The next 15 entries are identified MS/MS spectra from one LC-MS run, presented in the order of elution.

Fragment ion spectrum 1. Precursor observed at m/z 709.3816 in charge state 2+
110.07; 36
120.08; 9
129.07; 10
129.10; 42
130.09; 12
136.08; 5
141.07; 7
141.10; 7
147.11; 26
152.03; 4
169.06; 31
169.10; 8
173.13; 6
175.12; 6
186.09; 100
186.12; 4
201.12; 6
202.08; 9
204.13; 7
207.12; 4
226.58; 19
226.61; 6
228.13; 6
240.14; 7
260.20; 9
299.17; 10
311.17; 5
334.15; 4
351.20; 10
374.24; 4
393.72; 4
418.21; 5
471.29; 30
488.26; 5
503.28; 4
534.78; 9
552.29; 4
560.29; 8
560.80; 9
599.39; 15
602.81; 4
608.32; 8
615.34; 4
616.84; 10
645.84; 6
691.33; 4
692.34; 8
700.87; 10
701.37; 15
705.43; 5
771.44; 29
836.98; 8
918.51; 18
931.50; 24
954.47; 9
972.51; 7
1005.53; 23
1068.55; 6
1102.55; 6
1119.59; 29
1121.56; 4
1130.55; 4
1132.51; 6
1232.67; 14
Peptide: GQINSFGDKPGGLK (firm, 99%)
Fragment assignments: 186.09 (b2), 129.10 (y1-H2O), 169.06 (b2-NH3), 471.29 (y5), 771.44 (y8), 1119.59 (y11), 147.11 (y1), 1005.53 (y10), 918.51 (y9), 701.37 (precursor-NH3^2 isotope), 599.39 (y6), 1232.67 (y12), 130.09 (y1-NH3), 616.84 (y12^2), 700.87 (precursor-NH3^2), 299.17 (b3), 560.80 (y11^2 isotope), 202.08 (internal-NS), 260.20 (y2), 120.08 (Imm-F), 560.29 (y11^2), 608.32 (y12-NH3^2), 228.13 (internal-IN), 503.28 (y10^2), 374.24 (y4)

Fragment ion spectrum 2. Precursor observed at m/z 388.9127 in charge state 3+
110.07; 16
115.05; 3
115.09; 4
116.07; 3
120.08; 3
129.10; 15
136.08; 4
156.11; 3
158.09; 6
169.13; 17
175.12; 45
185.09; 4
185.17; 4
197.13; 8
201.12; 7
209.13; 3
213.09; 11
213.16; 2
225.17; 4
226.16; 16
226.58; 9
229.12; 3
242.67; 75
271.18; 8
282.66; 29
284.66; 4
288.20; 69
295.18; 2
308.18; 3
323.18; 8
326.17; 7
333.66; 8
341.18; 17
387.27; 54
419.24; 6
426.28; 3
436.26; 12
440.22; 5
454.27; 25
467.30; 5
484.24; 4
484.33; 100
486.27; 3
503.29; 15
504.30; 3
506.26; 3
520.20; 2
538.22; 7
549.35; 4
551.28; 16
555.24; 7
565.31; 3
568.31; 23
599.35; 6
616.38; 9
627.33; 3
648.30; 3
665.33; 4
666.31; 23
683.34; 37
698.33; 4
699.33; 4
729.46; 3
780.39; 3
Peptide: KGIHIINLTR (good, 85%)
Fragment assignments: 175.12 (y1), 110.07 (Imm-H), 503.29 (y4), 436.26 (b4), 616.38 (y5), 599.35 (y5-NH3), 158.09 (y1-NH3), 419.24 (b4-NH3), 549.35 (b5), 486.27 (y4-NH3), 729.46 (y6)

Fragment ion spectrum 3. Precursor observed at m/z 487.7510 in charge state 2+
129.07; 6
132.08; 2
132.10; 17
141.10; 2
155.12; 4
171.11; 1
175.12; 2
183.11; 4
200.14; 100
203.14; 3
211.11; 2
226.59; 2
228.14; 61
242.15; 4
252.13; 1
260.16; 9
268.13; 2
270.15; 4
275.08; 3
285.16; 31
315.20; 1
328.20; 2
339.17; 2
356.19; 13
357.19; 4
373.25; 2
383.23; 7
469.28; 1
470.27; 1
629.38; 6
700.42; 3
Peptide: NC[Carbamidomethyl]APIMLR (good, 90%)
Fragment assignments: 629.38 (y5), 700.42 (y6), 275.08 (b2), 175.12 (y1), 315.20 (y5^2)

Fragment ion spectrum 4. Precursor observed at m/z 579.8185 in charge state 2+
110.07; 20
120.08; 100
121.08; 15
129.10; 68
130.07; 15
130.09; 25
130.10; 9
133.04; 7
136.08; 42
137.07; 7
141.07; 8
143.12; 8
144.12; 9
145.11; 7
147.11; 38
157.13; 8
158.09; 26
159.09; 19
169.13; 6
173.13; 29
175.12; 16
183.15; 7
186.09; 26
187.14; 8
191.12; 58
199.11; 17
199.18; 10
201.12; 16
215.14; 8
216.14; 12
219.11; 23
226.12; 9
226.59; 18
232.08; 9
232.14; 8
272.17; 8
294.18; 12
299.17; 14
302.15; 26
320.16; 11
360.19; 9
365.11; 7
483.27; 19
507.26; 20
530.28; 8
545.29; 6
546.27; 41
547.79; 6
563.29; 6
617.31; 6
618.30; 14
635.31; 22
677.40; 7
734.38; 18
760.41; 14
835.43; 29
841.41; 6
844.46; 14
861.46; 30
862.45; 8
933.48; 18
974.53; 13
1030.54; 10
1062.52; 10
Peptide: KWALDIAEGR (good, 90%)
Fragment assignments: 158.09 (y1-NH3), 507.26 (y9-NH3^2), 159.09 (Imm-W), 175.12 (y1), 844.46 (y8), 1030.54 (y9), 232.14 (y2)

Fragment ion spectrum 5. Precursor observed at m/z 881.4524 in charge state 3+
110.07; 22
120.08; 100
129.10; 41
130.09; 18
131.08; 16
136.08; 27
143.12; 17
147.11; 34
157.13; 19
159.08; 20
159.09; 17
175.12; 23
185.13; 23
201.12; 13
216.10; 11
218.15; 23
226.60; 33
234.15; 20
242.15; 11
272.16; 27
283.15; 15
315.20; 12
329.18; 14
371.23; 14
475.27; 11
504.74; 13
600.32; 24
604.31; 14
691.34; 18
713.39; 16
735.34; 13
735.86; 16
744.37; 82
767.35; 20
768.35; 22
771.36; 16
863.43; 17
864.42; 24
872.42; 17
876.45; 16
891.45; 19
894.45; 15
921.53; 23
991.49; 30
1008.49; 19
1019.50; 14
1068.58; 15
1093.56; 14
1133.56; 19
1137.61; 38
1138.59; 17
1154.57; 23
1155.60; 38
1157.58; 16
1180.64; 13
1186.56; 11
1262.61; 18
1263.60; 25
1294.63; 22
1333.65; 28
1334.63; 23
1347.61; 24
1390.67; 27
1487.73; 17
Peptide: SALVLTHAQFSPPDGLNYNHFVSK (good, 90%)
Fragment assignments: 120.08 (Imm-F), 744.37 (y13^2), 129.10 (y1-H2O), 1137.61 (b11-H2O), 1155.60 (b11), 147.11 (y1), 272.16 (b3), 136.08 (Imm-Y), 1390.67 (y12), 600.32 (y5-NH3), 185.13 (internal-AL), 921.53 (b9), 110.07 (Imm-H), 234.15 (y2), 159.08 (b2), 157.13 (internal-AL-CO), 1008.49 (y8), 130.09 (y1-NH3), 1487.73 (y13), 1138.59 (b11-NH3), 735.86 (y13-NH3^2), 876.45 (y7-H2O), 131.08 (a2), 894.45 (y7), 1068.58 (b10), 371.23 (b4), 315.20 (y3-H2O)
Probably mixed in: VSAGLAENQSLSEAWAK, charge 2, m/z 880.95; its peaks: 218.15 (y2), 475.27 (y4), 604.31 (y5), 691.34 (y6), 1133.56 (y10), 1157.58 (b12)

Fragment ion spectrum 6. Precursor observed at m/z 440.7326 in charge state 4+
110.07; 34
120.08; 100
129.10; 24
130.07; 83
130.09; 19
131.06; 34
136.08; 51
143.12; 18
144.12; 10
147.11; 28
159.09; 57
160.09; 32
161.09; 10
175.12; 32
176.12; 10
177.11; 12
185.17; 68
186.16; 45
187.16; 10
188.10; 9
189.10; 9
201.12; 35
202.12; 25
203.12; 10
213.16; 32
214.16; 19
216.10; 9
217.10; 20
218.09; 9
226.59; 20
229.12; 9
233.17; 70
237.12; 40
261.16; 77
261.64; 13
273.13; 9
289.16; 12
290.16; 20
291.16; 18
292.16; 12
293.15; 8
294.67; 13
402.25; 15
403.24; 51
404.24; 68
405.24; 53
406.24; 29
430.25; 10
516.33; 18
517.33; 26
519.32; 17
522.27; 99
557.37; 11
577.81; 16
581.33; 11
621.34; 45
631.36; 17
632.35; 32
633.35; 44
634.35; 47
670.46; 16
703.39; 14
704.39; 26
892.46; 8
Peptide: TYDLLHADHLFSSLK (good, 90%)
Fragment assignments: 120.08 (Imm-F), 136.08 (Imm-Y), 634.35 (y11^2), 237.12 (a2), 110.07 (Imm-H), 147.11 (y1), 129.10 (y1-H2O), 130.09 (y1-NH3), 577.81 (y10^2), 581.33 (y5)

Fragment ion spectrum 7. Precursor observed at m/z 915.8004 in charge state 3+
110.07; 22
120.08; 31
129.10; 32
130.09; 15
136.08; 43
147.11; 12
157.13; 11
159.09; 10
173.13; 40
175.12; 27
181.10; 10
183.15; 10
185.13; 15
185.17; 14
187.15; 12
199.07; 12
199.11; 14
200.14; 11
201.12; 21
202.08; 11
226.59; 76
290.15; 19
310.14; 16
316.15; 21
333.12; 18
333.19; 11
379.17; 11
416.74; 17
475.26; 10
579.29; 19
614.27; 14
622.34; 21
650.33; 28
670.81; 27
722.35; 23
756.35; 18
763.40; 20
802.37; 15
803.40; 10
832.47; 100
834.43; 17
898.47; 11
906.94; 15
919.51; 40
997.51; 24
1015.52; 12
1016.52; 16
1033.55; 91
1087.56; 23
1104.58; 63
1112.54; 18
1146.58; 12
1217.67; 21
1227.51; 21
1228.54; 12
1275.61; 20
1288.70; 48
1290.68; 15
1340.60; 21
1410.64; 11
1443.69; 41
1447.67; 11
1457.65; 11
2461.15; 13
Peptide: EPTSEESENKNLVALANSPIFAAGTR (good, 90%)
Fragment assignments: 832.47 (y8), 1033.55 (y10), 1104.58 (y11), 1288.70 (y13), 919.51 (y9), 120.08 (Imm-F), 670.81 (b12-H2O^2), 175.12 (y1), 1087.56 (y11-NH3), 1217.67 (y12), 1227.51 (b11-H2O), 1340.60 (b12-H2O), 622.34 (y6), 290.15 (internal-FAA), 756.35 (b14-NH3^2), 416.74 (y8^2), 310.14 (b3-H2O), 1016.52 (y10-NH3), 185.13 (internal-AL), 614.27 (b11-H2O^2), 199.11 (a2), 1015.52 (y10-H2O), 333.19 (y3), 202.08 (internal-NS), 157.13 (internal-AL-CO), 475.26 (y5)

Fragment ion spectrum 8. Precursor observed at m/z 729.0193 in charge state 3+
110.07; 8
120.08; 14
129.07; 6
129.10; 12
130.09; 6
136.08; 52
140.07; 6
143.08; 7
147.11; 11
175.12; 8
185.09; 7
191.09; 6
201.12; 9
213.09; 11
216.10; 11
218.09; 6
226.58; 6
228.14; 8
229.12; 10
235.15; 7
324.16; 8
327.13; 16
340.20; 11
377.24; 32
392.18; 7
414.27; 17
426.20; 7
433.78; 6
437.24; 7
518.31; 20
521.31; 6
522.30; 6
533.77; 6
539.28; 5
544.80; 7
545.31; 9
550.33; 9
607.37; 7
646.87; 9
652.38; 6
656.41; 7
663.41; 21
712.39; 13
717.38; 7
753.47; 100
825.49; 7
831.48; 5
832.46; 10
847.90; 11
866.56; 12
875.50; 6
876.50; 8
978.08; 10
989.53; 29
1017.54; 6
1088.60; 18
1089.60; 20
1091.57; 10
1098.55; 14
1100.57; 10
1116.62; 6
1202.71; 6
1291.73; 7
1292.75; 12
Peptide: LDYVSMMAQEHAYSLAVEK (good, 90%)
Fragment assignments: 136.08 (Imm-Y), 129.10 (y1-H2O), 147.11 (y1), 847.90 (y15^2), 229.12 (b2), 201.12 (a2), 110.07 (Imm-H), 392.18 (b3), 130.09 (y1-NH3), 1017.54 (y9)
Probably mixed in: ETPPELILPDNVLPGGKPVAK, charge 3, m/z 728.75; its peaks: 414.27 (y4), 656.41 (y7), 753.47 (y8), 1291.73 (y13)

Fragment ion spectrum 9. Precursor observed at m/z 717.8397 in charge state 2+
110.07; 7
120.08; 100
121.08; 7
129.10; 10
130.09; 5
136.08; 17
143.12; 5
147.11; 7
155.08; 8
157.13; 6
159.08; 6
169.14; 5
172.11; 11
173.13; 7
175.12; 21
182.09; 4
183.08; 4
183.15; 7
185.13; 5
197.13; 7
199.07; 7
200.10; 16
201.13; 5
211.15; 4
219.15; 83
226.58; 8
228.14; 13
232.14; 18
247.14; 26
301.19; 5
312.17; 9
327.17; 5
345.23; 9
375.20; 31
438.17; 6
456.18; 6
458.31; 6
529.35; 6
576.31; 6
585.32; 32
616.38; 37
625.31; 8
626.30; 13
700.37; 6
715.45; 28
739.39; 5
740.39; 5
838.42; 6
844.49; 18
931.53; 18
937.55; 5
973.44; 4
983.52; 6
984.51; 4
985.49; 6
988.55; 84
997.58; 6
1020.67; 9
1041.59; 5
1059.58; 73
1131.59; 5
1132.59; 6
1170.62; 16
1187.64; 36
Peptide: TGSGFFFDFQGPK (good, 90%)
Fragment assignments: 120.08 (Imm-F), 129.10 (y1-H2O), 147.11 (y1), 159.08 (b2), 838.42 (y7), 985.49 (y8), 576.31 (y5), 301.19 (y3), 130.09 (y1-NH3)
Probably mixed in: FVQAGSEVSALLGR, charge 2, m/z 717.39; its peaks: 175.12 (y1), 232.14 (y2), 247.14 (b2), 345.23 (y3), 375.20 (b3), 458.31 (y4), 529.35 (y5), 616.38 (y6), 715.45 (y7), 844.49 (y8), 931.53 (y9), 988.55 (y10), 1059.58 (y11), 1187.64 (y12)

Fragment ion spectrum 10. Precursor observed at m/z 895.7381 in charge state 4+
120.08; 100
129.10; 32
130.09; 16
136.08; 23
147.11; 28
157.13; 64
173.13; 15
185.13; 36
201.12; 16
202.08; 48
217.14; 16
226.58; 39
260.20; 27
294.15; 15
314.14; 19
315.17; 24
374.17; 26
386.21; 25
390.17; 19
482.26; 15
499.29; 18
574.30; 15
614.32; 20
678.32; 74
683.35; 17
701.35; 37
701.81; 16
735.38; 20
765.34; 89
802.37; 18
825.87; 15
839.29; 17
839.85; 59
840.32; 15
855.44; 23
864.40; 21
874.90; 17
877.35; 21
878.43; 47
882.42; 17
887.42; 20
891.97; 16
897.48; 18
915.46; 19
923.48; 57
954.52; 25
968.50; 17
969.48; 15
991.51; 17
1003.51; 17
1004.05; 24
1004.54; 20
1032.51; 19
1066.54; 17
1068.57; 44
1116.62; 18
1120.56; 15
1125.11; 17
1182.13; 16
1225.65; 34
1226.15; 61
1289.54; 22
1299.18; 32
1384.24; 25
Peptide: ALSNINSLGLFSNIEVNPRPDEKNEGGIIVEIK (good, 90%)
Fragment assignments: 120.08 (Imm-F), 157.13 (a2), 1226.15 (y22^2 isotope), 1068.57 (y19^2), 185.13 (b2), 1225.65 (y22^2), 1299.18 (y23^2), 129.10 (y1-H2O), 147.11 (y1), 260.20 (y2), 954.52 (y17^2), 1384.24 (y25^2), 386.21 (b4), 315.17 (internal-LSN), 1004.05 (y18^2), 499.29 (b5), 1125.11 (y20^2), 130.09 (y1-NH3), 1182.13 (y21^2), 482.26 (b5-NH3)

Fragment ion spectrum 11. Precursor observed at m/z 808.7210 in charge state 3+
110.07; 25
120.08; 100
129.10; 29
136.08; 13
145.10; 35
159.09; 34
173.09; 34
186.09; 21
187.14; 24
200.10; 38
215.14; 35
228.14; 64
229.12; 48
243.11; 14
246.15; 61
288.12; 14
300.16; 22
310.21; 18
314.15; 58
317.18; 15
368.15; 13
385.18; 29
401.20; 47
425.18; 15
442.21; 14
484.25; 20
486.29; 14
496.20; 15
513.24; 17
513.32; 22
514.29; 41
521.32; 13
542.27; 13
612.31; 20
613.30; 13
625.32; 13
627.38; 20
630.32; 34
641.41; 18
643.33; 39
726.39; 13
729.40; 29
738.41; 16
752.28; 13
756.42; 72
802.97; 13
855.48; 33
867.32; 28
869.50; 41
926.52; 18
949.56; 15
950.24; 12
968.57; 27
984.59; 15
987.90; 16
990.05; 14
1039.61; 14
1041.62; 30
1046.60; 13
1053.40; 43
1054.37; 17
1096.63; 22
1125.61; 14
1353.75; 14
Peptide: LTLILDPTEEFVWDDESC[Carbamidomethyl]NK (good, 90%)
Fragment assignments: 120.08 (Imm-F), 1053.40 (y8), 215.14 (b2), 159.09 (Imm-W), 129.10 (y1-H2O), 867.32 (y7), 187.14 (a2), 310.21 (b3-H2O), 1125.61 (b10), 1353.75 (b12-H2O), 752.28 (y6)

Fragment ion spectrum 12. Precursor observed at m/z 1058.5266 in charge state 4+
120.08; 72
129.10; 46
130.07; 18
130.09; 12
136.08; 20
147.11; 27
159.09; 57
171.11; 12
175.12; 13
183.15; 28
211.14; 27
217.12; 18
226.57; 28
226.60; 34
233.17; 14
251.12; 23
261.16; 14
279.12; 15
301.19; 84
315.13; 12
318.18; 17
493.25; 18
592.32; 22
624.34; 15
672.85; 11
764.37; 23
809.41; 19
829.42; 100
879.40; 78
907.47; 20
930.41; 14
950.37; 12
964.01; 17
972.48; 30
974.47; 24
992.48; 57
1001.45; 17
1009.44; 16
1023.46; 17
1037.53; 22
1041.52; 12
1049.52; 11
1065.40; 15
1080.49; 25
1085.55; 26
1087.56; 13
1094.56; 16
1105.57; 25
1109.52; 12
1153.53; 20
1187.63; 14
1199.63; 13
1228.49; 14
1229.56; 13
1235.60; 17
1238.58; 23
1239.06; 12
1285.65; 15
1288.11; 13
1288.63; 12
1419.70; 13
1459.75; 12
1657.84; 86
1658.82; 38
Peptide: MFFEEHEDYKFNGLAWLFLGVPTSSSLLYKEEFEK (good, 90%)
Fragment assignments: 829.42 (y14^2), 1657.84 (y14), 120.08 (Imm-F), 159.09 (Imm-W), 129.10 (y1-H2O), 972.48 (y7), 147.11 (y1), 1085.55 (y8), 251.12 (a2), 1037.53 (y18^2), 907.47 (y16^2), 136.08 (Imm-Y), 809.41 (y6), 130.07 (y2-NH3^2), 318.18 (internal-FLG), 964.01 (y17^2), 1094.56 (y28^3), 279.12 (b2), 1285.65 (y10), 1065.40 (b8), 261.16 (internal-LF), 233.17 (internal-LF-CO), 1229.56 (b20-NH3^2), 130.09 (y1-NH3), 171.11 (internal-GL), 950.37 (b7), 1459.75 (y12), 1049.52 (b27^3)

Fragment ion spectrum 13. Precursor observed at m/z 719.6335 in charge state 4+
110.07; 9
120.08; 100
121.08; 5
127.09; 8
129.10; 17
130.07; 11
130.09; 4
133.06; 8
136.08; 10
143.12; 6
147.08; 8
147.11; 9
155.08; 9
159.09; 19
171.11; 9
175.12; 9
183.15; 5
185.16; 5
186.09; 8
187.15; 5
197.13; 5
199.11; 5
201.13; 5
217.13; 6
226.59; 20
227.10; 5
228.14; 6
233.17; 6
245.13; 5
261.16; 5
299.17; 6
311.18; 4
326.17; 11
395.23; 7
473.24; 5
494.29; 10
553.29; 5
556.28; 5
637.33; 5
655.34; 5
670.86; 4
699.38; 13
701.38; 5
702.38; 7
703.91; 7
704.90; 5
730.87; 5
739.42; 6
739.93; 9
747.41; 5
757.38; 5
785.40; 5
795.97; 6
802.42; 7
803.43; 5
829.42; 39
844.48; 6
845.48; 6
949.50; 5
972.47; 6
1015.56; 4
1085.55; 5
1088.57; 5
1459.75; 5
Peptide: FNGLAWLFLGVPTSSSLLYKEEFEK (good, 90%)
Fragment assignments: 120.08 (Imm-F), 829.42 (y14^2), 159.09 (Imm-W), 129.10 (y1-H2O), 130.07 (y2-NH3^2), 136.08 (Imm-Y), 171.11 (internal-GL), 147.11 (y1), 802.42 (b7), 233.17 (internal-LF-CO), 972.47 (y7), 143.12 (internal-GL-CO), 201.13 (internal-SL), 197.13 (internal-VP), 785.40 (b7-NH3), 1085.55 (y8), 261.16 (internal-LF), 949.50 (b8), 199.11 (internal-PT), 553.29 (y14^3), 1459.75 (y12), 130.09 (y1-NH3)

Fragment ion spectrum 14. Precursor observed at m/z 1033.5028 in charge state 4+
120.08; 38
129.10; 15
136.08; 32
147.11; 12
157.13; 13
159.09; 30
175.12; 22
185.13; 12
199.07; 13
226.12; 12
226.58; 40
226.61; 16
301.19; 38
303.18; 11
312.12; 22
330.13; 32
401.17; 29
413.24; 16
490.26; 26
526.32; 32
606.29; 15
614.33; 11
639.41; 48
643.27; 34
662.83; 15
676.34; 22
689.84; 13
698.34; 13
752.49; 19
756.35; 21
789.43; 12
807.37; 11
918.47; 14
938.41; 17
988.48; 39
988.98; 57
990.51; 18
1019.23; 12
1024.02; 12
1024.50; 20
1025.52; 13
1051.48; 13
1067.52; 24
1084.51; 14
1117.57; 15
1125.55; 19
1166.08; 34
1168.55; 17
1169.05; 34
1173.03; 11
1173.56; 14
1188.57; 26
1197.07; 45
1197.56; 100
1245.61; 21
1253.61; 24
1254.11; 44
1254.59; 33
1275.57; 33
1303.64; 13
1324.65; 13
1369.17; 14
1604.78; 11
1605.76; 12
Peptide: [Acetyl]-ASEANQLQQAQLAMVLGSDSAPFETLISHLMSSSNEQR (good, 90%)
Fragment assignments: 1197.56 (y22^2 isotope), 988.98 (y17^2 isotope), 1197.07 (y22^2), 1254.11 (y23^2 isotope), 988.48 (y17^2), 120.08 (Imm-F), 643.27 (b6), 1169.05 (y21^2 isotope), 1275.57 (y11), 330.13 (b3), 401.17 (b4), 1067.52 (y19^2), 1253.61 (y23^2), 175.12 (y1), 312.12 (b3-H2O), 756.35 (b7), 1168.55 (y21^2), 938.41 (y8), 1324.65 (b12), 1051.48 (y9), 1024.02 (y18^2), 807.37 (y7), 303.18 (y2)

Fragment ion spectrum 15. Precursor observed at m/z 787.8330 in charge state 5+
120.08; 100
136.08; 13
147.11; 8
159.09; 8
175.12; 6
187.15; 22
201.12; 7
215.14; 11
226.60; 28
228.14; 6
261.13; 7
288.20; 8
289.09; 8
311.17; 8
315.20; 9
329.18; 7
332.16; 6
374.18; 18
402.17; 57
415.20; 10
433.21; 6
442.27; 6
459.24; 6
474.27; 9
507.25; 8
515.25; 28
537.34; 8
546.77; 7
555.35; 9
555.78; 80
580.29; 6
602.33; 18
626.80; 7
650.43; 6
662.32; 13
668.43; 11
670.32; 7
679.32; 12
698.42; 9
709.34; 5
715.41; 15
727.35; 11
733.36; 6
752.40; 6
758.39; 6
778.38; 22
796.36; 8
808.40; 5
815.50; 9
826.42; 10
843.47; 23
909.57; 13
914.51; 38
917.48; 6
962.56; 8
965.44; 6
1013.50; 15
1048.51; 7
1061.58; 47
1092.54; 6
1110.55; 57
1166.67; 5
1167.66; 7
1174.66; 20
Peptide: TLNLLLLGALSLPTGYM[Oxidation]LVPYATFFVPPGTGGGGGGTPAK (good, 90%)
Fragment assignments: 120.08 (Imm-F), 555.78 (y14^2), 1110.55 (y14), 187.15 (a2), 1013.50 (y13), 136.08 (Imm-Y), 909.57 (b9), 679.32 (internal-PTGYM[Oxidation]L), 668.43 (b6), 215.14 (b2), 315.20 (y3), 555.35 (b5), 147.11 (y1), 537.34 (b5-H2O), 311.17 (b3-H2O), 507.25 (y13^2), 201.12 (y2-NH3), 546.77 (y14-H2O^2), 329.18 (b3), 670.32 (y16-NH3^2), 261.13 (internal-M[Oxidation]L), 332.16 (internal-PYA), 228.14 (y5-H2O^2), 758.39 (y10), 650.43 (b6-H2O), 752.40 (y17^2), 433.21 (internal-PYAT), 1092.54 (y14-H2O), 442.27 (b4)

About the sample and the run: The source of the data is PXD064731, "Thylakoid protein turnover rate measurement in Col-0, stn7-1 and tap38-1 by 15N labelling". Sample organism: Arabidopsis thaliana. The protein sample was treated with trypsin for digestion. The peptide ions were fragmented by HCD; the mass spectrometer was Orbitrap Exploris 240.